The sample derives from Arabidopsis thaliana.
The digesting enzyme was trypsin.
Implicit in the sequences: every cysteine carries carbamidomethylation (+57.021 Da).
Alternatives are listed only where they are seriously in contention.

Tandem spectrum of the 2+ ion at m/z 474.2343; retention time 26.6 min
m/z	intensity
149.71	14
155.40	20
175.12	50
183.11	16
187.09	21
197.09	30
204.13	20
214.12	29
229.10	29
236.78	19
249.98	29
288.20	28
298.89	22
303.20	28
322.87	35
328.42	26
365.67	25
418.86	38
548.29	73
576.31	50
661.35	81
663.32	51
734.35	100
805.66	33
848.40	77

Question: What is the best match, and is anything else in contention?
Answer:
* VNADEMIR, probability 0.99

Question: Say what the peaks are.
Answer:
| m/z | ion |
|---|---|
| 175.12 | y1 |
| 288.20 | y2 |
| 548.29 | y4 |
| 663.32 | y5 |
| 734.35 | y6 |
| 848.40 | y7 |
| 214.12 | b2 |
| 197.09 | b2-NH3 |

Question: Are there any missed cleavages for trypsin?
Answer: Count: 0.

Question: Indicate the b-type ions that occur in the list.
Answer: b2.